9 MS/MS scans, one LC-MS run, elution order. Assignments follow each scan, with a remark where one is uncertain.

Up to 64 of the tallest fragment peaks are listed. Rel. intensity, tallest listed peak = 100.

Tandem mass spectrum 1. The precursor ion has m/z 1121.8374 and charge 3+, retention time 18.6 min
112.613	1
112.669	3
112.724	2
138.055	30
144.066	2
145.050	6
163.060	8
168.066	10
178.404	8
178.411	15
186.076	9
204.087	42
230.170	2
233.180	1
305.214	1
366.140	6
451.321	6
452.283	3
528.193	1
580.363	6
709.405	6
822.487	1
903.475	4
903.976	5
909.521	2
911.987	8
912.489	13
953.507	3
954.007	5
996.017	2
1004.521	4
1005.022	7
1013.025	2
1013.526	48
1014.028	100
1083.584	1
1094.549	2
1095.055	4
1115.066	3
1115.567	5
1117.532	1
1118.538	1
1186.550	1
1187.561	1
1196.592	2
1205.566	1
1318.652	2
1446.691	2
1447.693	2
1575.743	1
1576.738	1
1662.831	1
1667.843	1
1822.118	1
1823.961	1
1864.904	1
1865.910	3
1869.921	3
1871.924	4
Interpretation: [+304.2071]-FN[+1540.5285]SSSSSLEEK[+304.2071]
Confidence in the match: highly likely
Lower-ranked matches: -
PTMs: a TMTpro tag on the N-terminus, an N-glycan of composition HexNAc2Hex7 on N2 and a TMTpro tag on K11 | Species: Homo sapiens | Observed mass: 3362.490 Da
Ion assignments:
  138.055 HexNAc fragment oxonium
  144.066 HexNAc fragment oxonium
  168.066 HexNAc-2H2O oxonium
  186.076 HexNAc-H2O oxonium
  204.087 HexNAc oxonium
  305.214 whole tag
  366.140 HexHexNAc oxonium
  451.321 y1
  452.283 b1
  528.193 Hex2HexNAc oxonium
  580.363 y2
  709.405 y3
  822.487 y4
  909.521 y5
  911.987 Y0^2
  912.489 Y0^2 iso1
  1013.526 Y1^2
  1014.028 Y1^2 iso1
  1083.584 y7
  1115.066 Y2^2
  1115.567 Y2^2 iso1

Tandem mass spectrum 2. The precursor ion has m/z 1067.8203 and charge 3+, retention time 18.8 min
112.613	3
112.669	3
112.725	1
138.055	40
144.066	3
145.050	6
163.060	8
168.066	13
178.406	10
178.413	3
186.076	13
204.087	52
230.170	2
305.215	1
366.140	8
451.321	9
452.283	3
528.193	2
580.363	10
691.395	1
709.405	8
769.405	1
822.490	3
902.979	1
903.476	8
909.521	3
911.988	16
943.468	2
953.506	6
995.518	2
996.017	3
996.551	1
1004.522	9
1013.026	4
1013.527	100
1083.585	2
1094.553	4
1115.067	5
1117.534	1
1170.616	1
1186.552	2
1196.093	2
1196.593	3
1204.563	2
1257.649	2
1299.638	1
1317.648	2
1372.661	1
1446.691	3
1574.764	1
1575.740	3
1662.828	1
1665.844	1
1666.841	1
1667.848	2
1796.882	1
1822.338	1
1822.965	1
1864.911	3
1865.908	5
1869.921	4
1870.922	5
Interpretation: [+304.2071]-FN[+1378.4757]SSSSSLEEK[+304.2071]
Confidence in the match: highly likely
Lower-ranked matches: -
PTMs: a TMTpro tag on the N-terminus, an N-glycan of composition HexNAc2Hex6 on N2 and a TMTpro tag on K11 | Species: Homo sapiens | Observed mass: 3200.439 Da
Ion assignments:
  138.055 HexNAc fragment oxonium
  144.066 HexNAc fragment oxonium
  168.066 HexNAc-2H2O oxonium
  186.076 HexNAc-H2O oxonium
  204.087 HexNAc oxonium
  305.215 whole tag
  366.140 HexHexNAc oxonium
  451.321 y1
  452.283 b1
  528.193 Hex2HexNAc oxonium
  580.363 y2
  691.395 y3-H2O
  709.405 y3
  822.490 y4
  909.521 y5
  911.988 Y0^2
  996.551 y6
  1013.527 Y1^2
  1083.585 y7
  1115.067 Y2^2
  1170.616 y8
  1196.093 Y3^2
  1196.593 Y3^2 iso1
  1257.649 y9
  1372.661 b10
  1822.965 Y0

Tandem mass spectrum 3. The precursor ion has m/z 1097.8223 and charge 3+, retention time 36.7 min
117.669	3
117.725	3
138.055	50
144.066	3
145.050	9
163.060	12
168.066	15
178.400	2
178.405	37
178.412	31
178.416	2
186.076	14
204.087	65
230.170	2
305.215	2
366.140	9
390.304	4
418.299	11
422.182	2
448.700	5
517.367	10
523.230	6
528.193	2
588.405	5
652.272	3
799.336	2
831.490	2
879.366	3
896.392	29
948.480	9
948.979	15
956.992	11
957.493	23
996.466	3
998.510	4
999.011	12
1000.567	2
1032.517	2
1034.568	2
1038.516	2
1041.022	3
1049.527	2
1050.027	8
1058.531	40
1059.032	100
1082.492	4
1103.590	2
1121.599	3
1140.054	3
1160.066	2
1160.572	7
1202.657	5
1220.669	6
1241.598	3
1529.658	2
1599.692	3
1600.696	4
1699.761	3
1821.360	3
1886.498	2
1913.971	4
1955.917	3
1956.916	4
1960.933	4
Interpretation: [+304.2071]-LVAN[+1378.4757]ESVPFETSC[+57.0215]R
Confidence in the match: highly likely
Lower-ranked matches: -
PTMs: a TMTpro tag on the N-terminus, an N-glycan of composition HexNAc2Hex6 on N4 and carbamidomethylation on C13 | Species: Homo sapiens | Observed mass: 3290.445 Da
Ion assignments:
  138.055 HexNAc fragment oxonium
  144.066 HexNAc fragment oxonium
  168.066 HexNAc-2H2O oxonium
  186.076 HexNAc-H2O oxonium
  204.087 HexNAc oxonium
  305.215 whole tag
  366.140 HexHexNAc oxonium
  390.304 a1
  418.299 b1
  422.182 y3
  448.700 y7^2
  517.367 b2
  523.230 y4
  528.193 Hex2HexNAc oxonium
  588.405 b3
  652.272 y5
  799.336 y6
  831.490 b5
  879.366 y7-NH3
  896.392 y7
  956.992 Y0^2
  957.493 Y0^2 iso1
  1000.567 b7-NH3
  1058.531 Y1^2
  1059.032 Y1^2 iso1
  1082.492 y9
  1160.066 Y2^2

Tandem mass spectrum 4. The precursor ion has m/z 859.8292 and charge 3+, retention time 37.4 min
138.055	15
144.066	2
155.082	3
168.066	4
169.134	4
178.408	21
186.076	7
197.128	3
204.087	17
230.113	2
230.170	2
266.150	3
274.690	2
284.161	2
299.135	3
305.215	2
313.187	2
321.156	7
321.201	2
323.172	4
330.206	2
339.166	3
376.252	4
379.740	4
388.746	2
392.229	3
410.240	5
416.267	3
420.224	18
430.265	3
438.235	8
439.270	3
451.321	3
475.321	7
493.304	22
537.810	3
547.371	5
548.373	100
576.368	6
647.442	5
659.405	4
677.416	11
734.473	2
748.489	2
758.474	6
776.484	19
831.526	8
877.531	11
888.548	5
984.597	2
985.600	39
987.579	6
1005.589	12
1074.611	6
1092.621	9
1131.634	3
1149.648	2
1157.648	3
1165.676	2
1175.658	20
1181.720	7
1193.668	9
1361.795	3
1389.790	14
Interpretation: no confident match
Observed mass: 2576.466 Da

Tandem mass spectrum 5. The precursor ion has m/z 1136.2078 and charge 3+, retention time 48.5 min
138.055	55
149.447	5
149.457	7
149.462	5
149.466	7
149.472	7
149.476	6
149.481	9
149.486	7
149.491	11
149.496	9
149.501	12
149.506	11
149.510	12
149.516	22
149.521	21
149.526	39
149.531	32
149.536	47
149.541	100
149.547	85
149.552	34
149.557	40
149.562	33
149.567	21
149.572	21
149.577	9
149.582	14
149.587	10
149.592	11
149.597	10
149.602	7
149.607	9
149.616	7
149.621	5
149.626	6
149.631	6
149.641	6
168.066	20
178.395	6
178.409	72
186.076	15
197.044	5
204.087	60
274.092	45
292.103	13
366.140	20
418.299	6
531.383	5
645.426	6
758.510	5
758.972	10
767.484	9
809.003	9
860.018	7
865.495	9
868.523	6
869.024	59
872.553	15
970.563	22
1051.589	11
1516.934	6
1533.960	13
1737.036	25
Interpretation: [+304.2071]-LLNINPN[+1872.6505]K[+304.2071]
Confidence in the match: highly likely
Lower-ranked matches: -
PTMs: a TMTpro tag on the N-terminus, an N-glycan of composition HexNAc3Hex6NeuAc1 on N7 and a TMTpro tag on K8 | Species: Homo sapiens | Observed mass: 3405.602 Da
Ion assignments:
  138.055 HexNAc fragment oxonium
  168.066 HexNAc-2H2O oxonium
  186.076 HexNAc-H2O oxonium
  204.087 HexNAc oxonium
  274.092 NeuAc-H2O oxonium
  292.103 NeuAc oxonium
  366.140 HexHexNAc oxonium
  418.299 b1
  531.383 b2
  645.426 b3
  758.510 b4
  767.484 Y0^2
  869.024 Y1^2
  872.553 b5
  970.563 Y2^2
  1051.589 Y3^2
  1533.960 Y0
  1737.036 Y1

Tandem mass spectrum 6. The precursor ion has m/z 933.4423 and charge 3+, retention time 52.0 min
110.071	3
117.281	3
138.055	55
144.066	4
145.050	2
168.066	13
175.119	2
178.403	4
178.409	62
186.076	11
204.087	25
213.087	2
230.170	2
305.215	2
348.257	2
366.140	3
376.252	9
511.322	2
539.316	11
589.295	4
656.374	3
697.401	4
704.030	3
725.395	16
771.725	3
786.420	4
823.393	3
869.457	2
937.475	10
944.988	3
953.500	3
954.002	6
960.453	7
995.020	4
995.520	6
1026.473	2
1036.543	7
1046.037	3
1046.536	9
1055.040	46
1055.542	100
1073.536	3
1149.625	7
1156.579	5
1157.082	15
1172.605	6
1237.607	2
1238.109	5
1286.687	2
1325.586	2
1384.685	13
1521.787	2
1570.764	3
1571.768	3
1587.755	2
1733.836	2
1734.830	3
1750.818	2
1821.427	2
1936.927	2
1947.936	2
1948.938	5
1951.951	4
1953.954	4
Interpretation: [+304.2071]-AYWPDVIHSFPN[+892.3172]R
Confidence in the match: highly likely
Lower-ranked matches: -
PTMs: a TMTpro tag on the N-terminus and an N-glycan of composition HexNAc2Hex3 on N12 | Species: Homo sapiens | Observed mass: 2797.305 Da
Ion assignments:
  110.071 H immonium
  138.055 HexNAc fragment oxonium
  144.066 HexNAc fragment oxonium
  168.066 HexNAc-2H2O oxonium
  175.119 y1
  186.076 HexNAc-H2O oxonium
  204.087 HexNAc oxonium
  213.087 internal PD
  305.215 whole tag
  348.257 a1
  366.140 HexHexNAc oxonium
  376.252 b1
  511.322 a2
  539.316 b2
  697.401 a3
  725.395 b3
  937.475 b5
  953.500 Y0^2
  954.002 Y0^2 iso1
  1036.543 b6
  1055.040 Y1^2
  1055.542 Y1^2 iso1
  1149.625 b7
  1156.579 Y2^2
  1237.607 Y3^2
  1238.109 Y3^2 iso1
  1286.687 b8

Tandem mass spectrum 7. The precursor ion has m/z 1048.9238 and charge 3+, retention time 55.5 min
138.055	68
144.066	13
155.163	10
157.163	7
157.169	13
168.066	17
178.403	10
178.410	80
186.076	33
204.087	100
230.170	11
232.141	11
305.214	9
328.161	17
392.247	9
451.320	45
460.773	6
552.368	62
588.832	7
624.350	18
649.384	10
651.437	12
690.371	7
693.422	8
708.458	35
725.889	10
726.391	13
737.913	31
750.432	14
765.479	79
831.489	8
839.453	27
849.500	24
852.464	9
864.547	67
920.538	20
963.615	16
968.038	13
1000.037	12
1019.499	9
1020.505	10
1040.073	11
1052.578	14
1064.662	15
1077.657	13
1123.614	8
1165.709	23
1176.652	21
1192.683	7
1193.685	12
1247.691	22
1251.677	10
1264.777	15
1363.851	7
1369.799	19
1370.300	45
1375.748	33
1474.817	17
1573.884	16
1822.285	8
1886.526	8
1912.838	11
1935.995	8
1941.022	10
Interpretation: [+304.2071]-SGTVTVAQQAQVVTTVVGGVTK[+304.2071] with O-linked sugar of composition HexNAc2 (+406.159 Da) (unlocalised)
Confidence in the match: highly likely
Lower-ranked matches: -
Observed mass: 3143.750 Da
Ion assignments:
  138.055 HexNAc fragment oxonium
  144.066 HexNAc fragment oxonium
  168.066 HexNAc-2H2O oxonium
  186.076 HexNAc-H2O oxonium
  204.087 HexNAc oxonium
  305.214 whole tag
  328.161 internal AQQ
  392.247 b1
  451.320 y1
  552.368 y2
  649.384 b4
  651.437 y3
  708.458 y4
  750.432 b5
  765.479 y5
  831.489 b6-H2O
  849.500 b6
  864.547 y6
  920.538 b7
  963.615 y7
  1064.662 y8
  1165.709 y9
  1176.652 b9
  1247.691 b10
  1264.777 y10
  1363.851 y11
  1369.799 Y0^2
  1370.300 Y0^2 iso1
  1375.748 b11
  1474.817 b12
  1573.884 b13

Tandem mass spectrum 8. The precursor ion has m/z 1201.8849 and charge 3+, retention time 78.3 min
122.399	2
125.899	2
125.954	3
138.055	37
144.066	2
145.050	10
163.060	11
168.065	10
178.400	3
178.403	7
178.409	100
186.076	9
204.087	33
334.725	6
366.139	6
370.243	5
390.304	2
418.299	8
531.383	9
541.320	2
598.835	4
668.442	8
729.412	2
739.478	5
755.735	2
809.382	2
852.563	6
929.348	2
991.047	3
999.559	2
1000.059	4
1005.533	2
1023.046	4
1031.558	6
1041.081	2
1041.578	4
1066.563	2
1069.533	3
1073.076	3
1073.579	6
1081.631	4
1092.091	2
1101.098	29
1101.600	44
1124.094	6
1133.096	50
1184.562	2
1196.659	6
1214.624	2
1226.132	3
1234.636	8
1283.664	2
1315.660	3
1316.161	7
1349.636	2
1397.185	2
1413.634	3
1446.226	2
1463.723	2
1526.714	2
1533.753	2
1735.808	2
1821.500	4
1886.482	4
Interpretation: [+304.2071]-LLHALGGDDFLGM[+15.9949]LN[+1540.5285]R at M+1
Confidence in the match: highly likely
Lower-ranked matches: -
PTMs: a TMTpro tag on the N-terminus, oxidation on M13 and an N-glycan of composition HexNAc2Hex7 on N15 | Species: Homo sapiens | Observed mass: 3602.633 Da (M+1 peak)
Ion assignments:
  138.055 HexNAc fragment oxonium
  144.066 HexNAc fragment oxonium
  168.065 HexNAc-2H2O oxonium
  186.076 HexNAc-H2O oxonium
  204.087 HexNAc oxonium
  334.725 b3^2
  366.139 HexHexNAc oxonium
  370.243 b4^2
  390.304 a1
  418.299 b1
  531.383 b2
  541.320 b8^2
  598.835 b9^2
  668.442 b3
  739.478 b4
  755.735 Y1^3
  852.563 b5
  1031.558 Y0^2
  1081.631 b8
  1133.096 Y1^2
  1196.659 b9
  1234.636 Y2^2
  1315.660 Y3^2
  1316.161 Y3^2 iso1

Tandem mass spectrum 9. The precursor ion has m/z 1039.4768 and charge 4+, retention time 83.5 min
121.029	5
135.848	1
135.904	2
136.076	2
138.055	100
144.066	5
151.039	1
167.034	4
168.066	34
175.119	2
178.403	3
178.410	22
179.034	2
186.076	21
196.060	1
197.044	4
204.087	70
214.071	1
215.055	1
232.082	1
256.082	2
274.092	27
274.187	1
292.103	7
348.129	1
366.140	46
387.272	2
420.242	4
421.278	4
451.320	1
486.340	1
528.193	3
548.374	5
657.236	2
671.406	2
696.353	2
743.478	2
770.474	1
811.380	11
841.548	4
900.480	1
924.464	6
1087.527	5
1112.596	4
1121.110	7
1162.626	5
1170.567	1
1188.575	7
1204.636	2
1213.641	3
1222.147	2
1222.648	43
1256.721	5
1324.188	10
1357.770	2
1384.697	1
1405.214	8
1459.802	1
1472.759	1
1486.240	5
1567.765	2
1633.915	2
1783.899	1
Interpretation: [+304.2071]-DFEDLYTPVN[+1913.6770]GSIVIVR
Confidence in the match: highly likely
Lower-ranked matches: -
PTMs: a TMTpro tag on the N-terminus and an N-glycan of composition HexNAc4Hex5NeuAc1 on N10 | Species: Homo sapiens | Observed mass: 4153.878 Da
Ion assignments:
  136.076 Y immonium
  138.055 HexNAc fragment oxonium
  144.066 HexNAc fragment oxonium
  168.066 HexNAc-2H2O oxonium
  175.119 y1
  186.076 HexNAc-H2O oxonium
  204.087 HexNAc oxonium
  274.092 NeuAc-H2O oxonium
  274.187 y2
  292.103 NeuAc oxonium
  366.140 HexHexNAc oxonium
  387.272 y3
  420.242 b1
  486.340 y4
  528.193 Hex2HexNAc oxonium
  657.236 HexHexNAcNeuAc oxonium
  696.353 b3
  743.478 y7
  811.380 b4
  924.464 b5
  1087.527 b6
  1121.110 Y0^2
  1170.567 b7-H2O
  1188.575 b7
  1222.648 Y1^2
  1324.188 Y2^2
  1384.697 b9
  1405.214 Y3^2
  1486.240 Y4^2

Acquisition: Organism of origin: Homo sapiens. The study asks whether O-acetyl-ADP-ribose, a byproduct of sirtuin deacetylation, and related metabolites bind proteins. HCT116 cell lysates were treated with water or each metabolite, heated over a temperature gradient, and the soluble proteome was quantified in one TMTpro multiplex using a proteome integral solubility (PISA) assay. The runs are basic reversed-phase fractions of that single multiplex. Conditions of this sample: strain: HCT116; material: cell lysate; extract: soluble fraction after 48-58 °C heat gradient; multiplexed treatments: water control, O-acetyl-ADP-ribose, ADP-ribose, nicotinamide, NAD, AMP (1 mM each). Proteins were digested with trypsin. Acquired on Orbitrap Fusion Lumos with HCD.